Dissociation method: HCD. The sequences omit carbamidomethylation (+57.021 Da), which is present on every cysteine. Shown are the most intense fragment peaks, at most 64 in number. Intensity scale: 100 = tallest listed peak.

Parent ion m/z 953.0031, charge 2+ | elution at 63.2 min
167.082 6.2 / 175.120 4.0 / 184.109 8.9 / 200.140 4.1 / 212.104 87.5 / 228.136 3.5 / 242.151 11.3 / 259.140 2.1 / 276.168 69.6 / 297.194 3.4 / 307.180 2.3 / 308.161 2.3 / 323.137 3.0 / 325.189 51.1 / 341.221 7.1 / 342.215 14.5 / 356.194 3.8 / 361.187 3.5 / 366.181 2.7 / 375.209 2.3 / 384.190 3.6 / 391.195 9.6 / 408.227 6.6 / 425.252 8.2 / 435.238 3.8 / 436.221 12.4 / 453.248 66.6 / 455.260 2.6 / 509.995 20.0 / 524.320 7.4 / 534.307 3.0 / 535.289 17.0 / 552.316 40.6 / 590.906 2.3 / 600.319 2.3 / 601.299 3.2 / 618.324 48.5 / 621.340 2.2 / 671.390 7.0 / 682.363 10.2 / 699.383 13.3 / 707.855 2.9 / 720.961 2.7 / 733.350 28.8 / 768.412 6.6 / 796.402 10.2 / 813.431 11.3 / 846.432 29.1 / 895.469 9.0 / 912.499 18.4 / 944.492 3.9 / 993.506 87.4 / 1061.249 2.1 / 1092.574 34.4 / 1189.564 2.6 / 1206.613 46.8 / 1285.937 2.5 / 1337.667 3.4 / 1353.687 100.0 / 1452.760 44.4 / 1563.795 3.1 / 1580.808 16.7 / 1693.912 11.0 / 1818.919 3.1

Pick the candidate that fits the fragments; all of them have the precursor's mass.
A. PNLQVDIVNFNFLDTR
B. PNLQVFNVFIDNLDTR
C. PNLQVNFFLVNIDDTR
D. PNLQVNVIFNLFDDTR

Choice B, PNLQVFNVFIDNLDTR. Matched b and y ions by option: 11 for A, 20 for B, 14 for C and 11 for D.

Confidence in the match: very high
Peaks accounted for: 175.120 -> y1; 184.109 -> a2; 200.140 -> internal-NL-CO; 212.104 -> b2; 228.136 -> internal-NL; 242.151 -> internal-LQ; 259.140 -> y2-NH3; 276.168 -> y2; 297.194 -> a3; 307.180 -> b3-H2O; 308.161 -> b3-NH3; 325.189 -> b3; 341.221 -> internal-LQV; 356.194 -> internal-NLQ; 361.187 -> internal-VFN; 391.195 -> y3; 425.252 -> a4; 435.238 -> b4-H2O; 436.221 -> b4-NH3; 453.248 -> b4; 455.260 -> internal-NLQV; 524.320 -> a5; 534.307 -> b5-H2O; 535.289 -> b5-NH3; 552.316 -> b5; 600.319 -> y5-H2O; 601.299 -> y5-NH3; 618.324 -> y5; 671.390 -> a6; 682.363 -> b6-NH3; 699.383 -> b6; 733.350 -> y6; 796.402 -> b7-NH3; 813.431 -> b7; 846.432 -> y7; 895.469 -> b8-NH3; 912.499 -> b8; 944.492 -> prec-NH3^2; 993.506 -> y8; 1092.574 -> y9; 1206.613 -> y10; 1353.687 -> y11; 1452.760 -> y12; 1563.795 -> y13-NH3; 1580.808 -> y13; 1693.912 -> y14